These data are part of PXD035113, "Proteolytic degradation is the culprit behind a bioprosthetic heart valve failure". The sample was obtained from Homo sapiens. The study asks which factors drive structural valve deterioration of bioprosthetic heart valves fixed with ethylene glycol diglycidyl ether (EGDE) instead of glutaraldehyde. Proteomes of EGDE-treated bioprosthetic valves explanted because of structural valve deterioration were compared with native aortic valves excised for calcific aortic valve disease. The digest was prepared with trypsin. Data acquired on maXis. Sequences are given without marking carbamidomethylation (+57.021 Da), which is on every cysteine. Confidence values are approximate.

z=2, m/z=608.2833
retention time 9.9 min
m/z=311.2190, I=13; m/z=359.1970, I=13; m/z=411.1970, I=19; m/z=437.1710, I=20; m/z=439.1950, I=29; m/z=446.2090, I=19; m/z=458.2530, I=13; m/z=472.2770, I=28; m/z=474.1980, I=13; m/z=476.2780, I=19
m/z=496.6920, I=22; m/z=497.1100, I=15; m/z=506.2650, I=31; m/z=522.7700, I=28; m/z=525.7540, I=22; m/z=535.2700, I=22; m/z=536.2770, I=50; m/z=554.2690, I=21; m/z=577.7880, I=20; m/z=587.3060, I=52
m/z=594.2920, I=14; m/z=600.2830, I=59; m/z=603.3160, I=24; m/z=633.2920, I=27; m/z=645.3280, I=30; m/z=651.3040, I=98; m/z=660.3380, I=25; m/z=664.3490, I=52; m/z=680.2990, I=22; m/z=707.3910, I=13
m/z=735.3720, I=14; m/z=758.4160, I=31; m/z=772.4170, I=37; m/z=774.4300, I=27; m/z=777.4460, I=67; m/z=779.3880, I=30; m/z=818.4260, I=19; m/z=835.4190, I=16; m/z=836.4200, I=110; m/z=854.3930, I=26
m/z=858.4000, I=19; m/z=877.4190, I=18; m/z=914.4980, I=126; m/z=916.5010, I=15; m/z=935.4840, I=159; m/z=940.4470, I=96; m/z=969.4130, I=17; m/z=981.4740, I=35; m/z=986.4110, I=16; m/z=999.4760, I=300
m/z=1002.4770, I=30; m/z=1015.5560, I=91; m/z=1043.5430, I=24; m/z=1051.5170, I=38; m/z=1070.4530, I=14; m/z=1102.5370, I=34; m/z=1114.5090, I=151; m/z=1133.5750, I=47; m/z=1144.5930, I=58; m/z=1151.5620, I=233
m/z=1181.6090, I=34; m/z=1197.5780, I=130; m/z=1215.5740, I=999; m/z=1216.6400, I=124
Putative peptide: TDYGKDLM[+15.9949]EK [99%]
Error: +2.6 ppm; Share of listed intensity explained: 28%; Bonds covered: 6 of 9; From protein: Apolipoprotein A-II (APOA2, P02652); Protein positions: 42-51; Organism: Homo sapiens; Cleavage: one end was not made by the enzyme; Order not fixed by the main ion series: L7-K10
Marked peaks:
437.1710 → b4+
472.2770 → y4-CH4SO+
536.2770 → y4+
587.3060 → y5-CH4SO+
633.2920 → y5-H2O+
651.3040 → y5+
680.2990 → b6+
772.4170 → y7-CH4SO+
779.3880 → y6+
836.4200 → y7+
935.4840 → y8-CH4SO+
981.4740 → y8-H2O+
999.4760 → y8+
1114.5090 → y9+